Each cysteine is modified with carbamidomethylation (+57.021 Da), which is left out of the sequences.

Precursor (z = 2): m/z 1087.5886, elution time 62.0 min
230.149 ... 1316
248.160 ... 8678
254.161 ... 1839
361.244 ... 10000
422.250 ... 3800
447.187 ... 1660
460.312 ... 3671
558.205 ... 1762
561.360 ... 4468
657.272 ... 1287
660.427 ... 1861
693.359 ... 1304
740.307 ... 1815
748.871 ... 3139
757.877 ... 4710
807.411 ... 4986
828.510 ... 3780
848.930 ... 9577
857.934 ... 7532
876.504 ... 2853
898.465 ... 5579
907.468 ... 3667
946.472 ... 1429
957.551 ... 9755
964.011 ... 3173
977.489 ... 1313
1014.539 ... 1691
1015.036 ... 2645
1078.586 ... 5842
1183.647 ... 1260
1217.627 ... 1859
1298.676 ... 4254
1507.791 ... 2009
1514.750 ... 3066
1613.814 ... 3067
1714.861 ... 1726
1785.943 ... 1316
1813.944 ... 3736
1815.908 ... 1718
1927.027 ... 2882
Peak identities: 230.149 -> y2-H2O, 248.160 -> y2, 254.161 -> b2, 361.244 -> y3, 422.250 -> b4, 460.312 -> y4, 558.205 -> internal PEDSE, 561.360 -> y5, 657.272 -> internal PEDSEV, 660.427 -> y6, 693.359 -> b13 2+, 748.871 -> b14-H2O 2+, 757.877 -> b14 2+, 807.411 -> b15 2+, 828.510 -> b8, 848.930 -> b16-H2O 2+, 857.934 -> b16 2+, 876.504 -> y8, 898.465 -> b17-H2O 2+, 907.468 -> b17 2+, 957.551 -> b9, 964.011 -> b18 2+, 1014.539 -> b19 2+, 1015.036 -> b19 2+ 13C, 1078.586 -> precursor-H2O 2+, 1183.647 -> b11, 1217.627 -> y11, 1298.676 -> b12, 1514.750 -> b14, 1613.814 -> b15, 1714.861 -> b16, 1785.943 -> a17, 1813.944 -> b17, 1927.027 -> b18
Peptide matches:
1. RPPAPPLVEPEDSEVTVLTK [confident]
Modifications: none | Calculated mass: 2173.1630 Da | Error: -0.2 ppm | Backbone bonds with an ion: 13 of 19 | Protein: protein disulfide-isomerase (Pdi5, D8LG24) | Organism: Ectocarpus siliculosus | Order taken from the database: R1-P2, P3-A4, P5-V8, P10-E11

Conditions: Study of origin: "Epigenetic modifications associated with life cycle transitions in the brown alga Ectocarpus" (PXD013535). The sample was prepared from Ectocarpus siliculosus. Recorded for this sample: strain: Ec32; material: histones from isolated nuclei; extract: acid-extracted histones, SDS-PAGE gel band, protease digest. The peptides result from digestion with trypsin. These are HCD spectra acquired on Q Exactive HF-X.